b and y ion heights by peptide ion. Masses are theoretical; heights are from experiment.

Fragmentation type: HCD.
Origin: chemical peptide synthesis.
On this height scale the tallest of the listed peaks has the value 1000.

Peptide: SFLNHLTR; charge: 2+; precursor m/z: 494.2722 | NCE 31
- (175.12 361) "y1"
- (235.11 1000) "b2"
- (263.66 241) "y4^2"
- (276.17 108) "y2"
- (320.68 289) "y5^2"
- (348.19 145) "b3"
- (377.22 614) "y6^2"
- (389.25 446) "y3"
- (450.76 301) "y7^2"
- (462.23 24) "b4"
- (526.31 542) "y4"
- (599.29 133) "b5"
- (640.35 988) "y5"
- (712.38 60) "b6"
- (753.44 892) "y6"

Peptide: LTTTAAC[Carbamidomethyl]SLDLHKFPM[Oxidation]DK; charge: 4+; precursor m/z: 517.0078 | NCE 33
- (147.11 180) "y1"
- (215.14 410) "b2"
- (262.14 130) "y2"
- (344.52 20) "y8^3"
- (391.20 20) "y6^2"
- (409.18 60) "y3"
- (417.23 30) "b4"
- (420.55 20) "y10^3"
- (449.56 40) "y11^3"
- (459.73 270) "y7^2"
- (488.27 140) "b5"
- (502.91 170) "y12^3"
- (506.23 670) "y4"
- (516.27 380) "y8^2"
- (526.59 20) "y13^3"
- (550.27 30) "y14^3"
- (559.31 60) "b6"
- (573.78 420) "y9^2"
- (630.33 360) "y10^2"
- (653.30 430) "y5"
- (673.84 1000) "y11^2"
- (753.86 750) "y12^2"
- (781.39 350) "y6"
- (789.38 480) "y13^2"
- (824.89 500) "y14^2"
- (875.42 180) "y15^2"
- (918.45 240) "y7"
- (919.46 90) "b9"
- (925.94 20) "y16^2"
- (1031.53 100) "y8"
- (1146.56 70) "y9"
- (1147.57 50) "b11"
- (1346.68 30) "y11"

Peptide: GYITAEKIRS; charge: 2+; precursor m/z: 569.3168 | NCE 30
- (221.09 420) "b2"
- (262.15 80) "y2"
- (334.18 210) "b3"
- (352.21 80) "y6^2"
- (375.24 110) "y3"
- (402.73 590) "y7^2"
- (435.22 150) "b4"
- (459.27 630) "y8^2"
- (503.33 180) "y4"
- (506.26 20) "b5"
- (516.80 120) "b9^2"
- (540.81 90) "y9^2"
- (632.37 300) "y5"
- (635.30 20) "b6"
- (703.41 470) "y6"
- (804.46 1000) "y7"
- (876.48 20) "b8"
- (917.54 230) "y8"